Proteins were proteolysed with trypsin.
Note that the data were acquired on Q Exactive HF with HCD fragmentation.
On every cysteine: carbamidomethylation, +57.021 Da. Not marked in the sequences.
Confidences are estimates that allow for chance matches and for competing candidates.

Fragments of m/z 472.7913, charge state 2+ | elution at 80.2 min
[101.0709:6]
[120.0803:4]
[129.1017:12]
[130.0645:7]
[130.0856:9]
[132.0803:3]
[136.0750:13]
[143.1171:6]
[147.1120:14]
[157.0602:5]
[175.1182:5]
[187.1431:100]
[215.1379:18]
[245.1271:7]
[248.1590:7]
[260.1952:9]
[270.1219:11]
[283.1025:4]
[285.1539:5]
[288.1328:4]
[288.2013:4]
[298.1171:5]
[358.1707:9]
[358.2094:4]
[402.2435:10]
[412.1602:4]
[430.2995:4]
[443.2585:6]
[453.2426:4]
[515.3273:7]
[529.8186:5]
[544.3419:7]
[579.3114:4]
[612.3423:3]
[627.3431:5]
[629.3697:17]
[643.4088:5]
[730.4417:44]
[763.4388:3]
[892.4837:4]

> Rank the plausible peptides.
TLSVNGILK (0.99)

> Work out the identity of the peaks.
* 129.1017 = y(1)-H2O
* 130.0856 = y(1)-NH3
* 147.1120 = y(1)
* 187.1431 = a(2)
* 215.1379 = b(2)
* 260.1952 = y(2)
* 285.1539 = int. NGI
* 358.1707 = int. SVNG
* 430.2995 = y(4)
* 544.3419 = y(5)
* 643.4088 = y(6)
* 730.4417 = y(7)

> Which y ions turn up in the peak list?
y1, y2, y4, y5, y6 and y7.

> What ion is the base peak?
The ion a(2) gives the peak at m/z 187.1431; it corresponds to the first 2 residues (TL), charge 1+, minus CO.